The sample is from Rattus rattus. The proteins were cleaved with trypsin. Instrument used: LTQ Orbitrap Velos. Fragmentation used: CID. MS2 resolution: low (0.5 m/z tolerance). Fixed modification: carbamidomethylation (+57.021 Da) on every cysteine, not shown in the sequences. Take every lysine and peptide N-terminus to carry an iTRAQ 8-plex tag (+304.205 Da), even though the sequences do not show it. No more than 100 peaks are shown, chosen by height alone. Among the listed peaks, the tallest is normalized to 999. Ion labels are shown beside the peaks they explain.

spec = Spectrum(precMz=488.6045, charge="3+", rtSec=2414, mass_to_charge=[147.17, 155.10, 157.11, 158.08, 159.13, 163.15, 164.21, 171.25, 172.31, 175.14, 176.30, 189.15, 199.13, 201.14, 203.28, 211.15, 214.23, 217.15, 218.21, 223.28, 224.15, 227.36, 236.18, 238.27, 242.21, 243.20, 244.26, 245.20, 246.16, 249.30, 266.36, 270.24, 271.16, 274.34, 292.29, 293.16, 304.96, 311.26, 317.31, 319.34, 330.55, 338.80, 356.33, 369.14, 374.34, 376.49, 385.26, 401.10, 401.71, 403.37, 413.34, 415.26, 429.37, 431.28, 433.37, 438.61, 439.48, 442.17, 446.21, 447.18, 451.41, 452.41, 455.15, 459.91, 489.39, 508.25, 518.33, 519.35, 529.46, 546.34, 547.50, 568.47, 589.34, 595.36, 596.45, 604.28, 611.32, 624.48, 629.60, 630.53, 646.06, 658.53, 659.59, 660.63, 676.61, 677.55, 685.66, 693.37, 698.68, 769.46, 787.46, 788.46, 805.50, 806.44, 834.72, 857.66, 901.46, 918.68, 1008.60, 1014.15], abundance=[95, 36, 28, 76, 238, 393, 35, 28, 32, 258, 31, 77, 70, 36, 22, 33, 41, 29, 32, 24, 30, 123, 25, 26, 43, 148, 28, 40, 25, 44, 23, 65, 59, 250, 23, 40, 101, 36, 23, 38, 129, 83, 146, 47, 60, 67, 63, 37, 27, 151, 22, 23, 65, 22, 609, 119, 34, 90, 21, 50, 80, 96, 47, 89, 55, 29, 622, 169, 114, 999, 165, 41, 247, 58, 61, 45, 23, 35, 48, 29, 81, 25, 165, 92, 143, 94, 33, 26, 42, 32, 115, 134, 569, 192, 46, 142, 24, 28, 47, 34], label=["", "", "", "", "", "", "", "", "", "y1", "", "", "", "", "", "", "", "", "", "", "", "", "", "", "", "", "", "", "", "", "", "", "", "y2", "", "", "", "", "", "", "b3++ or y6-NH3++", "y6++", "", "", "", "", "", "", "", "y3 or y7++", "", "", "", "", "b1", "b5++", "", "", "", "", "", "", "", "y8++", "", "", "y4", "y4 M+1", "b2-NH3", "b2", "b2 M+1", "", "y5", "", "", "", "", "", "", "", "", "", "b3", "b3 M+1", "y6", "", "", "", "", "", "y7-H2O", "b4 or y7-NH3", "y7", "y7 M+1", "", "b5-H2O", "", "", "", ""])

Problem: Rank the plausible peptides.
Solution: QLIESADEVR 99%